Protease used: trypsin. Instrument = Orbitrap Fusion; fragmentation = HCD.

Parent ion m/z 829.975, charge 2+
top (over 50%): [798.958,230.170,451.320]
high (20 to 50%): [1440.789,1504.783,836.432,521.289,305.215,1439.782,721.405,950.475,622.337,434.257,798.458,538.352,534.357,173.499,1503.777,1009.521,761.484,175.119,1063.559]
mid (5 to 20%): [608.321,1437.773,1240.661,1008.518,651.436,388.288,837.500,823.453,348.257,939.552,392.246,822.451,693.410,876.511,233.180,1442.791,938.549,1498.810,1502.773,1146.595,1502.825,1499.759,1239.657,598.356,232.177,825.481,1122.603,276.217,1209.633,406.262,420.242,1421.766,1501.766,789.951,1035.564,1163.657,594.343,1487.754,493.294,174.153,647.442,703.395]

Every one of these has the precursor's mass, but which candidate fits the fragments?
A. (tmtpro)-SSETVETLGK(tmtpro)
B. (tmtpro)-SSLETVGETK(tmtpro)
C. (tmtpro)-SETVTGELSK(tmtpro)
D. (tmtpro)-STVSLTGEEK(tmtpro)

Result: C, (tmtpro)-SETVTGELSK(tmtpro). Per candidate, the matched b and y ions number 3 for A, 6 for B, 11 for C and 3 for D.

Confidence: very high
Fragment ions:
- whole tag, 305.215
- b1, 392.246
- y1, 451.320
- a2, 493.294
- b2, 521.289
- y2, 538.352
- a3, 594.343
- b3, 622.337
- y3, 651.436
- a4, 693.410
- b4-H2O, 703.395
- b4, 721.405
- b5, 822.451
- y5, 837.500
- y6, 938.549
- y6 13C, 939.552
- b7, 1008.518
- b7 13C, 1009.521
Another precursor seems to contribute: (tmtpro)-ESSIDNLM(ox)K(tmtpro) (2+, m/z 830.96): y2 598.356, b3 608.321, y4 825.481, b5 836.432, b6 950.475, b7 1063.559